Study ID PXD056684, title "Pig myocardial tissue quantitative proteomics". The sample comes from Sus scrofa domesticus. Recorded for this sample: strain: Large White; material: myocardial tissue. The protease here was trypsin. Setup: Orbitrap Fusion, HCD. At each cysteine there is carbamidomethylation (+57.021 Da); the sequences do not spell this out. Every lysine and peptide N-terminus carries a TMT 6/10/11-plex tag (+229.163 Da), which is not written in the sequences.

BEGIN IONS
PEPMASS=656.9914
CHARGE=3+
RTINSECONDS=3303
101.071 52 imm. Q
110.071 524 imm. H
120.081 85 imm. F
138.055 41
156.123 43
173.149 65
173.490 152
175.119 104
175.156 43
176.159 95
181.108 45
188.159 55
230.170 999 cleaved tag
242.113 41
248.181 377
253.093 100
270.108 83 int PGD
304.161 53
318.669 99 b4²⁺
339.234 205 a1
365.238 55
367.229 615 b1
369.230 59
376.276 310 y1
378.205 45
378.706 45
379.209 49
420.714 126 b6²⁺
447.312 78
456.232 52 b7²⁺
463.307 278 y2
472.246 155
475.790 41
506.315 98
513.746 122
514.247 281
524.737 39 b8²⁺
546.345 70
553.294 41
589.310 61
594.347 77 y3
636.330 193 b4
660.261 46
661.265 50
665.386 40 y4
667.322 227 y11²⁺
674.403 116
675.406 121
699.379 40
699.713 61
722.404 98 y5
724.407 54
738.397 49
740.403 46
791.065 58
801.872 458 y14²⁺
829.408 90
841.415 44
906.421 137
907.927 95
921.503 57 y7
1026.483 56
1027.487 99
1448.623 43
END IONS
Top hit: HPGDFGADAQGAMSK plus a sodium ion in place of a proton (+21.982 Da), site not determined
Confidence in the match: 90%